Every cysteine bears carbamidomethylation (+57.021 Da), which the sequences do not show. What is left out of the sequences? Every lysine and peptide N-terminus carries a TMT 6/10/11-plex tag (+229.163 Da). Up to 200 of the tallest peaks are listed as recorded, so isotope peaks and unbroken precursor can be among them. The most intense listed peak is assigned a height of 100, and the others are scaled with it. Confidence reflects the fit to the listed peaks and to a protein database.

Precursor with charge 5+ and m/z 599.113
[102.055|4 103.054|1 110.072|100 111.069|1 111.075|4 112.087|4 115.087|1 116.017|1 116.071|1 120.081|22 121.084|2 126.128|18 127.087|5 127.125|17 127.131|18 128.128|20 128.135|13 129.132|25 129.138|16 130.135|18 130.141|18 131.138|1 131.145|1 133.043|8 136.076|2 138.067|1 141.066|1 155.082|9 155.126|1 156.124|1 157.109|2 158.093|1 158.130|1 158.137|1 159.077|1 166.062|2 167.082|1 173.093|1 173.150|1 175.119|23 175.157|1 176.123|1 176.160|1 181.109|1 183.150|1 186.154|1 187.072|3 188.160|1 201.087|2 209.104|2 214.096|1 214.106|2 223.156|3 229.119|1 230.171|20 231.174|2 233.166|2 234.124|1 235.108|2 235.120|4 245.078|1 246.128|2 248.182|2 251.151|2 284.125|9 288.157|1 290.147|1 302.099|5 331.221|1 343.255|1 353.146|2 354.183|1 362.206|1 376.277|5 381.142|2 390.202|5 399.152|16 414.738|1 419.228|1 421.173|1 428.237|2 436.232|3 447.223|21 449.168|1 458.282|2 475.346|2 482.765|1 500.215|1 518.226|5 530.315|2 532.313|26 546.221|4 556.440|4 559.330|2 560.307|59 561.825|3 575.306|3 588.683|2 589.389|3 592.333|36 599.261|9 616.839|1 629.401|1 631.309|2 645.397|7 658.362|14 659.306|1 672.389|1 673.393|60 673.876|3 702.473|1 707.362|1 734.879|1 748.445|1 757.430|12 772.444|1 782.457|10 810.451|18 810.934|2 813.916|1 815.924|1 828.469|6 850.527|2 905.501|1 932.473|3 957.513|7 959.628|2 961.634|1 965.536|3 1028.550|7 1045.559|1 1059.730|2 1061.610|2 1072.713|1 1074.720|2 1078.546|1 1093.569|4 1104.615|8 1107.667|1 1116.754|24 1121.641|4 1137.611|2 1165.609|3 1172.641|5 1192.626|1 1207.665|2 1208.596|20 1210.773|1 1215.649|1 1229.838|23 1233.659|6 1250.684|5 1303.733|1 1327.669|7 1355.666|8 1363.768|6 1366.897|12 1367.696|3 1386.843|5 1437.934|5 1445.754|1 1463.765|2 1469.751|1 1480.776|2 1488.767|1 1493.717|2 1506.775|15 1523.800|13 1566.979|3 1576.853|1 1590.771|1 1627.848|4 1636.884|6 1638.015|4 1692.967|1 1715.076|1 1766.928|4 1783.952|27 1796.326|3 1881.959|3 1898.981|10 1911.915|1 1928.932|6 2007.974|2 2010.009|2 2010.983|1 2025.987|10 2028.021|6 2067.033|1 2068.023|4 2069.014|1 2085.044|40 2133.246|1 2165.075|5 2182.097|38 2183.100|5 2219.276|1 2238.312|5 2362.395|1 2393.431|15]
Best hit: CGILHPGEDFLCLEGKDFNRR (very strong, 99%)
PTMs: only the fixed ones
Theoretical neutral mass: 2990.5261 Da
Intensity explained: 74%
Cleavages seen: 18 of 20
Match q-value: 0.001
Neutral mass: 2990.529 Da
What each peak is: 175.119 y1+; 331.221 y2+; 592.333 y4+; 707.362 y5+; 354.183 y5++; 1121.641 y7+; 1250.684 y8+; 1363.768 y9+; 1523.800 y10+; 1636.884 y11+; 1783.952 y12+; 1898.981 y13+; 2028.021 y14+; 2085.044 y15+; 2182.097 y16+; 390.202 b1+; 447.223 b2+; 560.307 b3+; 673.393 b4+; 810.451 b5+; 482.765 b7++; 1093.569 b8+; 1208.596 b9+; 1355.666 b10+; 734.879 b11++; 157.109 y1-H2O+; 158.093 y1-NH3+; 428.237 y3-NH3+; 575.306 y4-NH3+; 288.157 y4-NH3++; 1104.615 y7-NH3+; 1233.659 y8-NH3+; 616.839 y8-H2O++; 673.876 y9-NH3++; 1506.775 y10-NH3+; 1766.928 y12-NH3+; 1881.959 y13-NH3+; 2010.009 y14-H2O+; 2010.983 y14-NH3+; 2067.033 y15-H2O+; 2068.023 y15-NH3+; 2165.075 y16-NH3+; 362.206 a1+; 419.228 a2+; 532.313 a3+; 645.397 a4+; 782.457 a5+; 1327.669 a10+; 127.087 int(PG-CO); 155.082 int(PG); 159.077 int(GE-CO); 187.072 int(GE); 223.156 int(LH-CO); 235.120 int(HP); 245.078 int(ED); 251.151 int(LH); 284.125 int(PGE); 302.099 int(GED); 399.152 int(PGED); 449.168 int(GEDF); 530.315 int(GKD); 546.221 int(PGEDF); 659.306 int(PGEDFL); 102.055 imm(E); 110.072 imm(H); 112.087 imm(R-NH3); 120.081 imm(F); 133.043 imm(C(cam)); 230.171 intact tag; 126.128 reporter ion; 127.125 reporter ion; 127.131 reporter ion; 128.128 reporter ion; 128.135 reporter ion; 129.132 reporter ion; 129.138 reporter ion; 130.135 reporter ion; 130.141 reporter ion; 131.138 reporter ion; 131.145 reporter ion; 111.075 imm(H) isotope; 121.084 imm(F) isotope; 176.123 y1+ isotope; 231.174 intact tag isotope; 2069.014 y15-NH3+ isotope; 2183.100 y16+ isotope

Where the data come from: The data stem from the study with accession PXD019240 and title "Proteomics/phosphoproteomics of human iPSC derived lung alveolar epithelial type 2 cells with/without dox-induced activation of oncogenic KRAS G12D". Species of origin: Homo sapiens. Conditions of this sample: strain: iPSC line with NKX2-1 GFP and SFTPC tdTomato reporters; material: iPSC-derived alveolar epithelial type 2 cells; genotype: doxycycline-inducible KRAS G12D in AAVS1; extract: whole proteome; tmt mix: doxycycline vs vehicle. enzyme=trypsin. Acquisition was done on Q Exactive HF-X. These are deconvoluted peaks, so an ion of higher charge, the precursor included, can appear at its 1+ m/z.